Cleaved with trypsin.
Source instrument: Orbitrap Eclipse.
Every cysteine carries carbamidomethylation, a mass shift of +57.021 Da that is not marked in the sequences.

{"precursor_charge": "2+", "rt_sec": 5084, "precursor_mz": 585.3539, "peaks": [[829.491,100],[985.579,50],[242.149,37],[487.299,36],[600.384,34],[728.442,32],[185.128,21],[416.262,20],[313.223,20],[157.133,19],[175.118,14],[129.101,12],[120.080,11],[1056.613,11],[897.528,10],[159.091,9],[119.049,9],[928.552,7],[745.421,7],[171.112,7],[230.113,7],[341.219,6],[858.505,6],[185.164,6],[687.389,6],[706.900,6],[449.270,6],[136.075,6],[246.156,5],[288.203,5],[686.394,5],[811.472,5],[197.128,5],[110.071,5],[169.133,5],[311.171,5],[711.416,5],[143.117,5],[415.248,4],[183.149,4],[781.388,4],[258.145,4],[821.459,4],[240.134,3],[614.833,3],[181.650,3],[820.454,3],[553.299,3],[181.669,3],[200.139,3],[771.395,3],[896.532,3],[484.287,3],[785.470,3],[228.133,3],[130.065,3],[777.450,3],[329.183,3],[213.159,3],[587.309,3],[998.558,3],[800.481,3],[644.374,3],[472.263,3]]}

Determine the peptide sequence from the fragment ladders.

Precursor (2+) at m/z 585.3539: neutral mass 1168.693 Da.

y ladder as read from the C-terminus, with water plus a proton (19.018) as the base:
y1 175.118: +156.100 = R
y2 246.156: +71.038 = A
y4 416.262: +170.106 = a gap (could be A + V, or G + L/I, in either order)
y5 487.299: +71.037 = A
y6 600.384: +113.085 = L/I
y7 728.442: +128.058 = Q
y8 829.491: +101.049 = T
y9 928.552: +99.061 = V
y10 985.579: +57.027 = G
y11 1056.613: +71.034 = A
Step from the last y ion to MH+: 113.09 = L/I

b ions: N-terminus first, starting mass one proton (1.007):
b2 185.128: +184.121 = a gap (could be A + L/I, in either order)
b3 242.149: +57.021 = G
b4 341.219: +99.070 = V
b 811.472: +470.253 = a gap (residues unknown)
Spacing between the final b ion and MH+ minus water: 340.22 = a gap (residues unknown)

Between the cleavages of b 811.472 and y 416.262, by the precursor mass: 57.03 = G
Between the cleavages of b 811.472 and y 246.156, by the precursor mass: 113.08 = L/I

Peptide: LAGVTQLAGLAR | calculated mass: 1168.693 Da. These steps cannot tell L from I.

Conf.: 0.99
Peak assignments:
GL-CO internal	143.117
a2	157.133
GL internal	171.112
y1	175.118
b2	185.128
AGV internal	228.133
TQ internal	230.113
GVT-H2O internal	240.134
b3	242.149
y2	246.156
GVT internal	258.145
VTQ-H2O internal	311.171
a4	313.223
VTQ internal	329.183
b4	341.219
y8++	415.248
y4	416.262
y10-H2O++	484.287
y5	487.299
b6-NH3	553.299
y6	600.384
y7-NH3	711.416
y7	728.442
b9	811.472
y8	829.491
y9	928.552
y10	985.579
y11	1056.613